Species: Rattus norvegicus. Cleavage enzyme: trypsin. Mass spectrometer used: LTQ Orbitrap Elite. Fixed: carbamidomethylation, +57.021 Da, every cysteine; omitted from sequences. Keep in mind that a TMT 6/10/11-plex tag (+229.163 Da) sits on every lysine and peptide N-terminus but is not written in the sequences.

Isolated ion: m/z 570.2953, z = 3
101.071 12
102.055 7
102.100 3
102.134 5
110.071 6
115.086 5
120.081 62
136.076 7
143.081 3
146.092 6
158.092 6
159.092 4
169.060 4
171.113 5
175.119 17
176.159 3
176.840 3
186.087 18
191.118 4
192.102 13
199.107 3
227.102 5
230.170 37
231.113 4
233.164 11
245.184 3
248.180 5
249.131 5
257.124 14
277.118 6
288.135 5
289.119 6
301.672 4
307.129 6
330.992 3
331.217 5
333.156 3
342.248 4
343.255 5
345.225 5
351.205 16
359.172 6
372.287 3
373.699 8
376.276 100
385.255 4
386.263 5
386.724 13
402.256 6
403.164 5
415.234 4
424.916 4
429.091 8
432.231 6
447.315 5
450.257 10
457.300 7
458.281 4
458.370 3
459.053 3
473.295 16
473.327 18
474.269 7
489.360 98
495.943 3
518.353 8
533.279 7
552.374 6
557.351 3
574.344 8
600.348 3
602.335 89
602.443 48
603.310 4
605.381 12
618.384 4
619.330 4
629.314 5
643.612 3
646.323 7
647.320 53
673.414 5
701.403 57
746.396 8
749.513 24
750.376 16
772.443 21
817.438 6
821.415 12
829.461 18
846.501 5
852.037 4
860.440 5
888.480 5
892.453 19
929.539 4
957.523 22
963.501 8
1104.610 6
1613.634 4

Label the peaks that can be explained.
175.119: y1
345.225: y3
474.269: y4
603.310: y5
750.376: y6
821.415: y7
892.453: y8
963.501: y9
432.231: b2
533.279: b3
647.320: b4
746.396: b5
817.438: b6
158.092: y1-NH3
629.314: b4-H2O
619.330: a4
102.055: imm. E
120.081: imm. F
230.170: whole tag

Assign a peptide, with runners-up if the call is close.
1) DSTNVAAAFEEAVR (near certain, 99%)

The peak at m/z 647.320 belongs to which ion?
m/z 647.320 is assigned as b4, that is, the first 4 residues (DSTN), charge 1+.

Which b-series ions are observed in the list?
b2, b3, b4, b5 and b6.

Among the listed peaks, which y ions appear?
y1, y3, y4, y5, y6, y7, y8 and y9.